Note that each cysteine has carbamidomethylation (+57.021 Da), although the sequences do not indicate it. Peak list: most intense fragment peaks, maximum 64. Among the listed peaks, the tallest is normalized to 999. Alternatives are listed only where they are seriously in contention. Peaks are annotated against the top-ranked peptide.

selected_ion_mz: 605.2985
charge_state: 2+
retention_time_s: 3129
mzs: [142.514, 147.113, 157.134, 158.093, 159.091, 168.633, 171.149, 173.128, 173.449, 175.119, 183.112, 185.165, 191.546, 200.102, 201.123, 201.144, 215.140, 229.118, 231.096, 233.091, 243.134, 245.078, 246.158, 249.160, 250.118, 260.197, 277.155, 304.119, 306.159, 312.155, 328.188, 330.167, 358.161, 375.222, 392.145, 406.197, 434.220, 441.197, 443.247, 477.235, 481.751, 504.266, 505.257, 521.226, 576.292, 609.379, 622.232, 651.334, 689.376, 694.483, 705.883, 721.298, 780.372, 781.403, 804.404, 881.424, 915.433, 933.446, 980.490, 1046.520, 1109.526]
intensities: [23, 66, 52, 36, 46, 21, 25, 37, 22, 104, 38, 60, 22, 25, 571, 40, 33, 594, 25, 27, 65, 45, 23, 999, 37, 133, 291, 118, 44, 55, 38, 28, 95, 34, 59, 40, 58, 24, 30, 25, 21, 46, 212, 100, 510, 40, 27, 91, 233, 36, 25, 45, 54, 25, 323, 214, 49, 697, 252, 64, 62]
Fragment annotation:
158.093  y1-NH3
175.119  y1
200.102  int(AQ)
201.123  int(DI-CO)
215.140  int(LE-CO)
229.118  int(DI)
243.134  int(LE)
245.078  int(ED)
249.160  a2
277.155  b2
306.159  y2
358.161  int(LED)
406.197  b3
434.220  y3
505.257  y4
521.226  b4
576.292  y5
689.376  y6
804.404  y7
915.433  y8-H2O
933.446  y8
ID: YLEDIAAQMR (prob. 99%)
Modified residues: none; Molecular formula: C52H84N14O17S; Theoretical neutral mass: 1208.5860 Da; Matched intensity: 71%; Cleavages seen: 8 of 9; From protein: ATP-dependent 6-phosphofructokinase (PFKP, E1BCW3); Location: 606-615; Organism: Bos taurus; Observed mass: 1208.582 Da; Residues the ladder does not order: Y1-L2

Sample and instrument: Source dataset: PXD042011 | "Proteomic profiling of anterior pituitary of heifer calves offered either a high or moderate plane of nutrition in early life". Organism of origin: Bos taurus. Enzyme used for proteolysis: trypsin. Acquisition details: instrument Q Exactive HF, fragmentation HCD.